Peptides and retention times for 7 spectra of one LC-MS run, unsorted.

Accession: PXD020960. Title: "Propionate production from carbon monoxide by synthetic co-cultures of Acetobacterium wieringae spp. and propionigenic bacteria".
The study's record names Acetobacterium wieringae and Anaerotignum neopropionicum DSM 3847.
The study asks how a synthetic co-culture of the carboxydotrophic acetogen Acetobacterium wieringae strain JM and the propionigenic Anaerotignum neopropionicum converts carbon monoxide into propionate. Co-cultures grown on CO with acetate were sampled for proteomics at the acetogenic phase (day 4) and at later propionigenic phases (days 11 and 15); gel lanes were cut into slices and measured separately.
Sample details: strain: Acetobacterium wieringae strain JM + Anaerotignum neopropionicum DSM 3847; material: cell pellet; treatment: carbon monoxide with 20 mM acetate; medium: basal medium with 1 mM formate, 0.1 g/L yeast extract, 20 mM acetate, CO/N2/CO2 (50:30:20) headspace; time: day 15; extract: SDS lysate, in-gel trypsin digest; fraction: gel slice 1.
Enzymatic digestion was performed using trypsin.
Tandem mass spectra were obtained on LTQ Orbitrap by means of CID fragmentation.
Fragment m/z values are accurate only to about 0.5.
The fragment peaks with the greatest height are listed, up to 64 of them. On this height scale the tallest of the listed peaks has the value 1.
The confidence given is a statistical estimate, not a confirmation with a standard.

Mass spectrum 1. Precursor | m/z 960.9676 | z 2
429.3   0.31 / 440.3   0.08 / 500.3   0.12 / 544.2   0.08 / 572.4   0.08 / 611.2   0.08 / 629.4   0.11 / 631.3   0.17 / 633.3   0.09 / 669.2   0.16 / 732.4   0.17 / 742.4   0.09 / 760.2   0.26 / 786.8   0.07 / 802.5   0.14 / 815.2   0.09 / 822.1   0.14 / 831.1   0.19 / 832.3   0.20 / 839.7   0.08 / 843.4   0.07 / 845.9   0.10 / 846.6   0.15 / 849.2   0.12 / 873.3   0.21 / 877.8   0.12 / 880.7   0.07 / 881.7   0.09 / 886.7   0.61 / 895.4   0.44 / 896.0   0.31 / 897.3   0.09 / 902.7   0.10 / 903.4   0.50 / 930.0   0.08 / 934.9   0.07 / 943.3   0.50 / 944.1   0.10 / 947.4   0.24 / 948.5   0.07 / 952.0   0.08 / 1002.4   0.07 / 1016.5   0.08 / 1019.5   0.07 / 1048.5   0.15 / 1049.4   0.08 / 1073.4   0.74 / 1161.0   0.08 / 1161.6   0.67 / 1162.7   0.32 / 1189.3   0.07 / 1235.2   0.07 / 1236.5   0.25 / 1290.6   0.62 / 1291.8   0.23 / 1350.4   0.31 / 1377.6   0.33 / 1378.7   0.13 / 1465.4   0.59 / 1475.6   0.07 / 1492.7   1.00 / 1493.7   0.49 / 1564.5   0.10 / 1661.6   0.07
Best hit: RVFDDVNTTLESDPAEL
Probability: 99%
Other possibilities: n/a
Fragment ions:
1492.7,b13
1161.6,b10
1290.6,b11
1493.7,b13 isotope
895.4,b16++
1377.6,b12
1162.7,b10 isotope
429.3,y4
947.4,b8
873.3,y8
831.1,b15++
631.3,y6
732.4,b6
846.6,b7
1048.5,b9
1378.7,b12 isotope
500.3,b4-H2O
742.4,y7-H2O
633.3,b5
544.2,y5
952.0,parent-H2O++
572.4,b10-H2O++
1049.4,b9 isotope
948.5,b8 isotope
1475.6,b13-NH3
Recorded at 35.9 min

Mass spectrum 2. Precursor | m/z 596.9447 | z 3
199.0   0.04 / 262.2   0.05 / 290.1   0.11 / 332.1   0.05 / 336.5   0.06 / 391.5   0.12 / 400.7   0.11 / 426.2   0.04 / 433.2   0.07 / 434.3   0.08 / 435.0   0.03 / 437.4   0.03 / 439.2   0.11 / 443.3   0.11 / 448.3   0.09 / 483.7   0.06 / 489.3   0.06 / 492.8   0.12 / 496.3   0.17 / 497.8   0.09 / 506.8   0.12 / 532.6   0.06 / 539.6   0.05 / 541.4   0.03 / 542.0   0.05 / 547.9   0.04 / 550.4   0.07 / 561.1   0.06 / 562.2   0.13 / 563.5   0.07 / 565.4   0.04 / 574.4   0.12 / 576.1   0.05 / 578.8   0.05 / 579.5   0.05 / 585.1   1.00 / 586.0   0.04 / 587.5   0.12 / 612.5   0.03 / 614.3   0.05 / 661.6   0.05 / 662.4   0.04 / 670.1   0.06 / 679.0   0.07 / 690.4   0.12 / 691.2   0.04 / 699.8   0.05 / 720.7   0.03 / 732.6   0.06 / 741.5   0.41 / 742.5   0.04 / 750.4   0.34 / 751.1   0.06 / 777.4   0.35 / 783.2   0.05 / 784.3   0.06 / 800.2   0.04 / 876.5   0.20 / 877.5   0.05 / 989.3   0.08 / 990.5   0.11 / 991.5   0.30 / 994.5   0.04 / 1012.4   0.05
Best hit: C[+57.0215]ETNGHTLVSQETQGK
Probability: 99%
Other possibilities: n/a
Fragment ions:
741.5,y14-H2O++
777.4,y7
750.4,y14++
876.5,y8
562.2,b5 or y5
690.4,y6
506.8,b9++
439.2,y8++
290.1,b2
400.7,b7++
448.3,b8-H2O++
497.8,b9-H2O++
433.2,y4
679.0,b12++
550.4,b10++
1012.4,b9
262.2,a2
877.5,y8 isotope
691.2,y6 isotope
Recorded at 15.1 min

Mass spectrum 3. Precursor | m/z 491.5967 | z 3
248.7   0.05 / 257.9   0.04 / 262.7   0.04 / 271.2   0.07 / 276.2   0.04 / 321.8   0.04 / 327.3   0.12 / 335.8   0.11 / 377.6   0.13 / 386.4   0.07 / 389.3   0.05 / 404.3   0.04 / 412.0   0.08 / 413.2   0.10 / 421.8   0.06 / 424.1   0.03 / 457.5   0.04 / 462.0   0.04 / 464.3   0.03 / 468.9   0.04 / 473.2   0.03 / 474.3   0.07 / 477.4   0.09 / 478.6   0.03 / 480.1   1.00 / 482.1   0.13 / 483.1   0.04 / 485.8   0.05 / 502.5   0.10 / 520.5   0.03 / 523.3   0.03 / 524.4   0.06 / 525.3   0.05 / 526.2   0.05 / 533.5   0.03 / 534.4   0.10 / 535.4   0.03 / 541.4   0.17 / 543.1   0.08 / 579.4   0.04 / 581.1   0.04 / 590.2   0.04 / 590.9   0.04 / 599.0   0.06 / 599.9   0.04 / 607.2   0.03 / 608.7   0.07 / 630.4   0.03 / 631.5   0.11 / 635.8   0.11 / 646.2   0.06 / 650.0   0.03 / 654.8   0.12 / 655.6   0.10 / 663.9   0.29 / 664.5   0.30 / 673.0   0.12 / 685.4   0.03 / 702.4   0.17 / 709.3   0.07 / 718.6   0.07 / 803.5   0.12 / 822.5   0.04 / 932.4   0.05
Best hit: KQFHETAELLEK
Probability: 99%
Other possibilities: n/a
Fragment ions:
663.9,b11++ or y11-H2O++
541.4,b4
702.4,y6
803.5,y7
673.0,y11++
631.5,y5
335.8,b5++
502.5,y4
477.4,b8-H2O++
543.1,b9++
421.8,b7++
524.4,b4-NH3
389.3,y3
276.2,y2
404.3,b3
523.3,b4-H2O
Recorded at 19.6 min

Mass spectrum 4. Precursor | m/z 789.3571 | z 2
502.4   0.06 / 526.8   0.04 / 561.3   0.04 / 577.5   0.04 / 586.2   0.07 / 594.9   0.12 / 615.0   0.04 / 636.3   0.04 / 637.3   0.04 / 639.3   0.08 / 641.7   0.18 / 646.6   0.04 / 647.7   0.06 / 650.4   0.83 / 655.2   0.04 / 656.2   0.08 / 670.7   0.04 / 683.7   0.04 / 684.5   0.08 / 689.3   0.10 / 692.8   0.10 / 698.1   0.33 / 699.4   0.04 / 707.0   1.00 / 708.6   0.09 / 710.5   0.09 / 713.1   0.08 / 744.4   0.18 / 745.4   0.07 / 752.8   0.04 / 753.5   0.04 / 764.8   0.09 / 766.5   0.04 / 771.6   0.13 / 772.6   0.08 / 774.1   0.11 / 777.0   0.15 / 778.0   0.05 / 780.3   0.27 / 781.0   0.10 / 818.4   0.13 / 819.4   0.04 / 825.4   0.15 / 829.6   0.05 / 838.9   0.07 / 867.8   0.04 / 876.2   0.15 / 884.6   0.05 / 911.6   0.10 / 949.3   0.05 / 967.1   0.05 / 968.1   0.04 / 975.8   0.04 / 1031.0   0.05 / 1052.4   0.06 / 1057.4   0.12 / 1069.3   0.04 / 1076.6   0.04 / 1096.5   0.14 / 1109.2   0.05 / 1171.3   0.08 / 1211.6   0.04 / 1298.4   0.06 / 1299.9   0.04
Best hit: TREDHADTMNQLF
Probability: 99%
Other possibilities: n/a
Fragment ions:
707.0,b12++
650.4,b11++
698.1,b12-H2O++
780.3,parent-H2O++
825.4,b7
1057.4,b9
710.5,b6
639.3,b5
502.4,b4
753.5,y6
1076.6,y9
Recorded at 30.0 min

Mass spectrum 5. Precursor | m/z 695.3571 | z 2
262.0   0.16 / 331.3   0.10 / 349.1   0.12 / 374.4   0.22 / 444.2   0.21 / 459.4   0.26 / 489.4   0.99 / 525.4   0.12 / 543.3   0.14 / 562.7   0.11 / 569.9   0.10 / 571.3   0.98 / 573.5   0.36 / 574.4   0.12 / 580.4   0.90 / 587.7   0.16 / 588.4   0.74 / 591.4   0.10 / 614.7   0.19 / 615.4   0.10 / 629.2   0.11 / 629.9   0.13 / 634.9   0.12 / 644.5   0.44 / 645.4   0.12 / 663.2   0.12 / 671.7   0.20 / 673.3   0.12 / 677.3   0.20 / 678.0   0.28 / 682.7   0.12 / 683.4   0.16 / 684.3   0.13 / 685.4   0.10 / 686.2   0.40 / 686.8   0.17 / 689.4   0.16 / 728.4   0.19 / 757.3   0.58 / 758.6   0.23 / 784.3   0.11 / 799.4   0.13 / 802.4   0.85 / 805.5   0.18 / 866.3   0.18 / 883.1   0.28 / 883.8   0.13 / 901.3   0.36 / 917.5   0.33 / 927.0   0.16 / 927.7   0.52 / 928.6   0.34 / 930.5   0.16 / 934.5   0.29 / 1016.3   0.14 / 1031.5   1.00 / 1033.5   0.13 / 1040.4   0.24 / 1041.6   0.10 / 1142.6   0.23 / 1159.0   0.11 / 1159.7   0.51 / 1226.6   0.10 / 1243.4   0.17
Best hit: MVQNDLTVDNIK
Probability: 99%
Other possibilities: n/a
Fragment ions:
1031.5,y9
489.4,y4
580.4,y10++
802.4,y7 or b7
588.4,y5 or b5
1159.7,y10
686.2,parent-H2O++
901.3,b8
917.5,y8
459.4,y8++
1142.6,y10-NH3
374.4,y3
1243.4,b11
689.4,y6
683.4,b6-H2O
1016.3,b9
629.9,y11++
784.3,b7-H2O
331.3,a3
1226.6,b11-NH3
Recorded at 25.0 min

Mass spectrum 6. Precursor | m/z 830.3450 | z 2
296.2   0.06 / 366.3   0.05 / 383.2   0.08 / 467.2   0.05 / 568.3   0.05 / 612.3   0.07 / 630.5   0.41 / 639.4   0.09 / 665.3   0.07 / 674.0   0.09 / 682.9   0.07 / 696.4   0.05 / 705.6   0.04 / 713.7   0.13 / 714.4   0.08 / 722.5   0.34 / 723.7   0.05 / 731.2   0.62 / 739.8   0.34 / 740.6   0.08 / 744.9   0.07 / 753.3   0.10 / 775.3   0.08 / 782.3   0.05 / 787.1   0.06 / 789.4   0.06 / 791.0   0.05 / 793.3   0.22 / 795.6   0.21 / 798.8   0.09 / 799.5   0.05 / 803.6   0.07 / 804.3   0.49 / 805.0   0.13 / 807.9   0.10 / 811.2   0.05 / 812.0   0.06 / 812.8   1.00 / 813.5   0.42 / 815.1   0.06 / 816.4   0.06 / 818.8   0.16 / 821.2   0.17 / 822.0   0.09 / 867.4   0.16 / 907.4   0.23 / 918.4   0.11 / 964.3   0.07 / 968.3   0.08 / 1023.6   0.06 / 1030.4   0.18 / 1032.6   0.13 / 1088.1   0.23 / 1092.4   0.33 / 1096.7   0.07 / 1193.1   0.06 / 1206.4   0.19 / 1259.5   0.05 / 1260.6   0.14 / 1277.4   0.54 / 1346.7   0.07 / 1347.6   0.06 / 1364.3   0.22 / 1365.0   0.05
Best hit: GNGHTYYNGQNASNY
Probability: 99%
Other possibilities: n/a
Fragment ions:
1277.4,b12
739.8,b14++
1092.4,b10
907.4,b8
793.3,b7
1364.3,b13
1206.4,b11
1030.4,y9
821.2,parent-H2O++
867.4,y8
1260.6,b12-NH3
753.3,y7
639.4,b12++
383.2,y3
775.3,b7-H2O
612.3,b6-H2O
744.9,y13++
964.3,b9
1346.7,b13-H2O
296.2,y2
696.4,y6
1259.5,b12-H2O
568.3,y5
366.3,b4
467.2,b5
Recorded at 17.3 min

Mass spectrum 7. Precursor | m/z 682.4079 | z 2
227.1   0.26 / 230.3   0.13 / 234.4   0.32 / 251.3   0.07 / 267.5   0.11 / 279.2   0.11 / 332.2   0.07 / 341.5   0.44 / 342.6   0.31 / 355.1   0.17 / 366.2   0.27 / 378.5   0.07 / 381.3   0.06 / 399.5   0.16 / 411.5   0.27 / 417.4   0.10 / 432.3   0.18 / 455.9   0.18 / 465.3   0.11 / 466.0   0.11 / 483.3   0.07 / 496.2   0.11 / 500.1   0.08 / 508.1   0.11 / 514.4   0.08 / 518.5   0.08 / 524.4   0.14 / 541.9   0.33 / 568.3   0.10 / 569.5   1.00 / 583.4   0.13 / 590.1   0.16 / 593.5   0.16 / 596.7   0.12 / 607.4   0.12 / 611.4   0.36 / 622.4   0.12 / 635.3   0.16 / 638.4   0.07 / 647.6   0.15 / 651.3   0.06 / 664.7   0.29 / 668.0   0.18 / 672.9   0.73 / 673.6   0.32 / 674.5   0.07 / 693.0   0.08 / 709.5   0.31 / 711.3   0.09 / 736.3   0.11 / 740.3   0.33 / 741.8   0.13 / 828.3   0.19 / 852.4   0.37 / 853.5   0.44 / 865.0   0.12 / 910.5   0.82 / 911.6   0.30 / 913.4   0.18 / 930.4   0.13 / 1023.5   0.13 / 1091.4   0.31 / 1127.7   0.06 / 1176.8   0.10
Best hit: LLNLGLESIHVR
Probability: 99%
Other possibilities: n/a
Fragment ions:
569.5,y10++
910.5,y8
853.5,y7
341.5,b3
611.4,y5
740.3,y6
673.6,parent-H2O++
911.6,y8 isotope
411.5,y3
227.1,b2
455.9,y8++
524.4,y4
1023.5,y9
607.4,b6-NH3
483.3,a5
Recorded at 36.7 min